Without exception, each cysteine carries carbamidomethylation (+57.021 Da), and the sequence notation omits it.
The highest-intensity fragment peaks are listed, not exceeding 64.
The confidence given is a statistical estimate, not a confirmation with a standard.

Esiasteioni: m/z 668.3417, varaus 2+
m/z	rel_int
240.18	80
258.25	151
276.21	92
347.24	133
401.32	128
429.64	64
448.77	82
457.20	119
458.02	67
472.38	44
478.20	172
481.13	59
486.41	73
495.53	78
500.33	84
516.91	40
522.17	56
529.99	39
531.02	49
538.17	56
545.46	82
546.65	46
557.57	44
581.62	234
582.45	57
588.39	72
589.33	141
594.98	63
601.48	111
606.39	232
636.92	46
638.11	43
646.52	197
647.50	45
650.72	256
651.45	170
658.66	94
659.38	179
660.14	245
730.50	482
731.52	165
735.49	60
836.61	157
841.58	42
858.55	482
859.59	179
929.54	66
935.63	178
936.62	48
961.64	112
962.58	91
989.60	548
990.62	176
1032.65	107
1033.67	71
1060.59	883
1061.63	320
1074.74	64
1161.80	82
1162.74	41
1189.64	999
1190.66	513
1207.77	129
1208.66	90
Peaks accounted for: 276.21 y2+ | 347.24 y3+ | 478.20 y4+ | 606.39 y5+ | 735.49 y6+ | 836.61 y7+ | 935.63 y8+ | 401.32 b3+ | 500.33 b4+ | 601.48 b5+ | 730.50 b6+ | 858.55 b7+ | 989.60 b8+ | 1060.59 b9+ | 1189.64 b10+ | 258.25 y2-H2O+ | 588.39 y5-H2O+ | 589.33 y5-NH3+ | 1074.74 y9-NH3+ | 841.58 b7-NH3+ | 472.38 a4+ | 1032.65 a9+ | 659.38 parent-H2O++ | 731.52 b6+ isotope | 859.59 b7+ isotope | 936.62 y8+ isotope | 990.62 b8+ isotope | 1061.63 b9+ isotope | 1190.66 b10+ isotope
Best candidate: LMRVTEQMAEK
P(correct): 0.99
Modifications: none
Formula: C55H98N16O18S2
Calculated monoisotopic mass: 1334.6686 Da
Share of listed intensity explained: 69%
Protein match: Nucleoside diphosphate kinase (ndk, P31103)
Organism: Bacillus subtilis
Order not shown by the fragments: L1-R3

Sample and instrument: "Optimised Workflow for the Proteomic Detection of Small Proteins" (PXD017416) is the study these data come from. The sample was sourced from Bacillus subtilis subsp. subtilis str. 168. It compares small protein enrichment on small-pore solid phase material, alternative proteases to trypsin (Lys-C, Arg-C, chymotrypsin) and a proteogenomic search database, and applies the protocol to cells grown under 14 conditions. Conditions of this sample: strain: 168 trp+; material: cells (intracellular proteins); extract: Lys-C digest; method: LTQ Orbitrap Elite, CID. Digested with trypsin. Fragmentation used: CID. Low-resolution MS/MS; allow 0.5 m/z on fragment masses.